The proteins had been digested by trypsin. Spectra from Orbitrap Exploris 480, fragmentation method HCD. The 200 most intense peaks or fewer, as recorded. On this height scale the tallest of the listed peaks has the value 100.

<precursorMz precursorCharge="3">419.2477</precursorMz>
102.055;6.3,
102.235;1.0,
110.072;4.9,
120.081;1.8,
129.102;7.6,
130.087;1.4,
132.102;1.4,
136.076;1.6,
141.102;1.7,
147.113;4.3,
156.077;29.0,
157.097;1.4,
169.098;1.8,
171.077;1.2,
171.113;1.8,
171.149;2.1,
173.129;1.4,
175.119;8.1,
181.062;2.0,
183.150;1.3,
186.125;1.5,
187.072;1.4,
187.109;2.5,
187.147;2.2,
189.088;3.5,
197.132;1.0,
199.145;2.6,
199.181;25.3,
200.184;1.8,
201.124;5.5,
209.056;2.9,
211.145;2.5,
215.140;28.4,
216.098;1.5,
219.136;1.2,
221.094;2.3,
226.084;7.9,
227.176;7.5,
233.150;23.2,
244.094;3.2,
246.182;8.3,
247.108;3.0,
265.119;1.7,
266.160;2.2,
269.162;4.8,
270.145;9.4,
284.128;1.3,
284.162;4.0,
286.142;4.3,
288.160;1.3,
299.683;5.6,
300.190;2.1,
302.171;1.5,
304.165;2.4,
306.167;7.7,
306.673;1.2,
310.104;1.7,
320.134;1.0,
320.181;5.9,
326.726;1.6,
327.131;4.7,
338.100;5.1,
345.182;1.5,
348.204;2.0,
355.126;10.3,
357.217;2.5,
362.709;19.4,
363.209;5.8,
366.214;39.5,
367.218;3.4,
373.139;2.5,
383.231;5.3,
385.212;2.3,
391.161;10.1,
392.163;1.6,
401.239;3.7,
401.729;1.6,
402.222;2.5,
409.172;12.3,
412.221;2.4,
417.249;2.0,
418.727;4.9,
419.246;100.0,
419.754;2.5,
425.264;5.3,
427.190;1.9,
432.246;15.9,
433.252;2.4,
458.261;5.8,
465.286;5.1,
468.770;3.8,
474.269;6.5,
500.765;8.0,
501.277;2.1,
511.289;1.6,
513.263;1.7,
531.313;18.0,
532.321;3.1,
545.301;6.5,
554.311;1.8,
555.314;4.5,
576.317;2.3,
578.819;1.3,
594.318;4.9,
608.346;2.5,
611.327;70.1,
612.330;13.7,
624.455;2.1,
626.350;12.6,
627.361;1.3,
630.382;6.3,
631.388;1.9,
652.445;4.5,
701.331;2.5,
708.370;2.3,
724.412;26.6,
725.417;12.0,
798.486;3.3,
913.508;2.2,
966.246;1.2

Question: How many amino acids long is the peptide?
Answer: 12 residues in total.

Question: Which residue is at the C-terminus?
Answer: That is lysine (K).

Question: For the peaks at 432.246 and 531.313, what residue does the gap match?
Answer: The spacing of 99.067 matches valine (V), whose residue mass is 99.068.

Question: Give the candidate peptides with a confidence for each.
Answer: LTKDPAVVGEVK [confident, 99%]

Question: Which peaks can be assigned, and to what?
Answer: y1 147.113, y2 246.182, y4 432.246, y5 531.313, y5²⁺ 266.160, y6 630.382, y9 913.508, b2 215.140, b4 458.261, b5 555.314, b6 626.350, y1-H2O 129.102, y1-NH3 130.087, y3-H2O 357.217, b2-H2O 197.132, b6-H2O 608.346, a2 187.147, parent³⁺ 419.246, Imm-E 102.055, y4 isotope 433.252, y5 isotope 532.321, y6 isotope 631.388